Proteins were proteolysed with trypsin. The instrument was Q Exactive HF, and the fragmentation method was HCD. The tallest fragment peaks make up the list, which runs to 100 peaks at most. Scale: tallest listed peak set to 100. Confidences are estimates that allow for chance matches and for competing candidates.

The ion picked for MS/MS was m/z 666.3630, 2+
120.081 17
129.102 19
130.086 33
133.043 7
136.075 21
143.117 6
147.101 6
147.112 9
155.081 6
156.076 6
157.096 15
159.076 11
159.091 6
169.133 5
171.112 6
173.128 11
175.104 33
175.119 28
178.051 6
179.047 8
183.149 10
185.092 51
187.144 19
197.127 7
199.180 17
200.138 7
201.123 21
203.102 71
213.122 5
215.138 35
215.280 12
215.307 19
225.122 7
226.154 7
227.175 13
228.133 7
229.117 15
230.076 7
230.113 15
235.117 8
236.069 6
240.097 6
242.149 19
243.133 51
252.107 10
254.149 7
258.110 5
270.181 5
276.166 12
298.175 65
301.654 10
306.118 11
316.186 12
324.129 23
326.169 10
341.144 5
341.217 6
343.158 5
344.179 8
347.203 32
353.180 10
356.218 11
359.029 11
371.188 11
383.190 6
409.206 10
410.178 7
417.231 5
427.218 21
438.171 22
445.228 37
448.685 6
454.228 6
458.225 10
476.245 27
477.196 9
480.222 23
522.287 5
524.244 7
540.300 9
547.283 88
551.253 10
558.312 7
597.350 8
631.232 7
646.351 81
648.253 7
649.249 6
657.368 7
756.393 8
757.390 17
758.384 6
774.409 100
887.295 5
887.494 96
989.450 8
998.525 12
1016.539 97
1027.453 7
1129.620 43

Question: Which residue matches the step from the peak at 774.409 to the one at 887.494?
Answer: Observed 113.085, residue mass 113.084, matched to leucine or isoleucine (L/I).

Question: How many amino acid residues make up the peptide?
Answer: A total of 12 residues.

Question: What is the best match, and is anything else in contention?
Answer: TTIELQVAEATR - 0.99

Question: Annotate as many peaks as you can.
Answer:
y7 774.409
y9 1016.539
y8 887.494
y5 547.283
y6 646.351
b2 203.102
b3-H2O 298.175
b2-H2O 185.092
IE internal 243.133
y10 1129.620
b4 445.228
TI internal 215.138
y3 347.203
y1 175.119
y4 476.245
b4-H2O 427.218
TI-CO internal 187.144
LQ internal 242.149
y7-NH3 757.390
y9-H2O 998.525
b3 316.186
y2 276.166
IEL internal 356.218
TIE-H2O internal 326.169
b5-H2O 540.300
y7-H2O 756.393
TIE internal 344.179
QV-CO internal 200.138
QV internal 228.133
IE-H2O internal 225.122
TI-H2O internal 197.127
b5 558.312
VA-CO internal 143.117
VA internal 171.112
LQV internal 341.217
a4 417.231

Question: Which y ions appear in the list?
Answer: y1, y2, y3, y4, y5, y6, y7, y8, y9 and y10.

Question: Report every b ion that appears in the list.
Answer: b2, b3, b4 and b5.

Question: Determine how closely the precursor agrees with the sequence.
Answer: Theoretical m/z = 666.3619, thus error = +1.7 ppm.

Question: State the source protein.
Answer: Polymeric immunoglobulin receptor (Pigr, O70570), residues 450 to 461.